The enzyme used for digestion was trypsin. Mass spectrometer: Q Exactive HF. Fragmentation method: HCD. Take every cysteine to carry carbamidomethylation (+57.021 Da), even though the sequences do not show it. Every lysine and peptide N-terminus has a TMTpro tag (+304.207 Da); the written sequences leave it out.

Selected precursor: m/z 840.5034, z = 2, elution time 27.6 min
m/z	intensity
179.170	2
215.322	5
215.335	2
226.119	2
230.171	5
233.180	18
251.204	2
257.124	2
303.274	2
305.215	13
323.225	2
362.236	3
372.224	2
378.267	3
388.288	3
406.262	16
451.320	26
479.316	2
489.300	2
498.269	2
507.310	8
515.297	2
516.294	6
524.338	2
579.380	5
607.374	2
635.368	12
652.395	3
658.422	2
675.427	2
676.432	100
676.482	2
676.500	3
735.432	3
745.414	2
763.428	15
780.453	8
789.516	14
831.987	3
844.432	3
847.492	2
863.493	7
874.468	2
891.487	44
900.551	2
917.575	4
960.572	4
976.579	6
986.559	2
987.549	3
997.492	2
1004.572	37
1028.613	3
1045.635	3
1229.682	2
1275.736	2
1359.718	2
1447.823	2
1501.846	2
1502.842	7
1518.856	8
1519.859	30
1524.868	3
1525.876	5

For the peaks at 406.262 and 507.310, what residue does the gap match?
For a gap of 101.048, the match is threonine (T), with residue mass 101.048.

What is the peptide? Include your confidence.
TTQQQLPQK
Match confidence: 99%
Other possibilities: none close

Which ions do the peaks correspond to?
451.320 is y1; 579.380 is y2; 676.432 is y3; 789.516 is y4; 917.575 is y5; 1045.635 is y6; 406.262 is b1; 507.310 is b2; 635.368 is b3; 763.428 is b4; 891.487 is b5; 1004.572 is b6; 1229.682 is b8; 658.422 is y3-H2O; 900.551 is y5-NH3; 1028.613 is y6-NH3; 489.300 is b2-H2O; 745.414 is b4-H2O; 874.468 is b5-NH3; 986.559 is b6-H2O; 987.549 is b6-NH3; 378.267 is a1; 479.316 is a2; 607.374 is a3; 735.432 is a4; 863.493 is a5; 976.579 is a6; 831.987 is p-NH3++; 226.119 is int. PQ; 257.124 is int. QQ; 498.269 is int. QQQL; 305.215 is intact tag

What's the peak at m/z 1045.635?
Ion: y6. m/z: 1045.635. Corresponds to the last 6 residues (QQLPQK), charge 1+.

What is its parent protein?
Splicing factor 3A subunit 1 (SF3A1, Q15459), residues 123 to 131.